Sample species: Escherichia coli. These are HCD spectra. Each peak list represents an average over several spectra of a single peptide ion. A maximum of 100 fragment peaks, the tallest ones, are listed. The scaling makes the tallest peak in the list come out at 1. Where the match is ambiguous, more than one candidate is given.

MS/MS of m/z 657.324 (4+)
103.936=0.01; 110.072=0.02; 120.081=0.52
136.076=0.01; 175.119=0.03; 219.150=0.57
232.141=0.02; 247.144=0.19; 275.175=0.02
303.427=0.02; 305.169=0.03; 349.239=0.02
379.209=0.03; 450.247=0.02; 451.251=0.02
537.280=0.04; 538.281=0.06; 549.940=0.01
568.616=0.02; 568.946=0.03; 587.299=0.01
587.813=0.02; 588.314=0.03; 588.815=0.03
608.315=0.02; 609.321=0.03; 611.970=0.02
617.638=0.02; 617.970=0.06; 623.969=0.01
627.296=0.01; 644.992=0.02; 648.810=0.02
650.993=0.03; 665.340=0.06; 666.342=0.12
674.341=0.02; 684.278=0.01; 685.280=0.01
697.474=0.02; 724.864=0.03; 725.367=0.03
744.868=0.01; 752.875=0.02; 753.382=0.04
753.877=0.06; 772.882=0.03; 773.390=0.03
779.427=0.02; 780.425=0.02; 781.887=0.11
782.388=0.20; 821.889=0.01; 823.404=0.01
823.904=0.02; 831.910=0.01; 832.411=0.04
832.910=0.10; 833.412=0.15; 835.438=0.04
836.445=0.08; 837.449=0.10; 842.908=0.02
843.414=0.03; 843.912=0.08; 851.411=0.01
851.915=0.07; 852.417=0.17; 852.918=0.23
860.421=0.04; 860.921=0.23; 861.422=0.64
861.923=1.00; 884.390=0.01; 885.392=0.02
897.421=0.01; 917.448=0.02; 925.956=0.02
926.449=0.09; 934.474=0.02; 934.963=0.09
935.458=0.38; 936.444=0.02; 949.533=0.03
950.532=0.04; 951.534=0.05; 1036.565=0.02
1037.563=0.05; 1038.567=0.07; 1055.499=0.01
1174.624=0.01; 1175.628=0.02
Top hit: QSSGFRVFGTGGTGDHSLGLGASAFGR
Conf.: fairly high
Mods: none
Share of listed intensity explained: 14%
Cleavages seen: 9 of 26
Order not shown by the fragments: S2-L18, G19-L20
Matched peaks: y1 175.119; y2 232.141; y3 379.209; y4 450.247; y5 537.280; y6 608.315; y7 665.340; y9 835.438; y26^3+ 833.412; immonium H 110.072; immonium F 120.081